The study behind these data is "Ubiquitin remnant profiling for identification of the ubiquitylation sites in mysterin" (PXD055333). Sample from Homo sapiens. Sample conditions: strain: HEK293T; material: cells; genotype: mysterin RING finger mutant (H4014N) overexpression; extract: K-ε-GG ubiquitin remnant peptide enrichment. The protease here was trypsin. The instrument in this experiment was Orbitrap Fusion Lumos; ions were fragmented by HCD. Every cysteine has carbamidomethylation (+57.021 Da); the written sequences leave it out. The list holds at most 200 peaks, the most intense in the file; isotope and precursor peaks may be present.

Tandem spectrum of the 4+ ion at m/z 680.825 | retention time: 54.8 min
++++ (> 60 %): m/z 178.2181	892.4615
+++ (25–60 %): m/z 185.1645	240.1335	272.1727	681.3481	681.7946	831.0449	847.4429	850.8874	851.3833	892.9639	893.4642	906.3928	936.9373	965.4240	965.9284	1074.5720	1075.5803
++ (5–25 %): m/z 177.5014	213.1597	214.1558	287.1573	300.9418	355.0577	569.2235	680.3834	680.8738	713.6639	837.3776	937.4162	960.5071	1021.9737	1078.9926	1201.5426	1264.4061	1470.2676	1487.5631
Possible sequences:
  LVSYTNLTQGAK[+114.0429]EHEEAESGEGTR (confidence 90%)
Mods: a diglycine remnant of ubiquitin on K12; Explained intensity: 36%; Measured neutral mass: 2719.271 Da
Ions assigned: 892.4615 b8, 893.4642 b8 isotope, 185.1645 a2, 851.3833 y15 2+ isotope, 965.9284 y17 2+ isotope, 850.8874 y15 2+, 965.4240 y17 2+, 906.3928 y16-NH3 2+, 1078.9926 y19 2+, 1021.9737 y18 2+, 213.1597 b2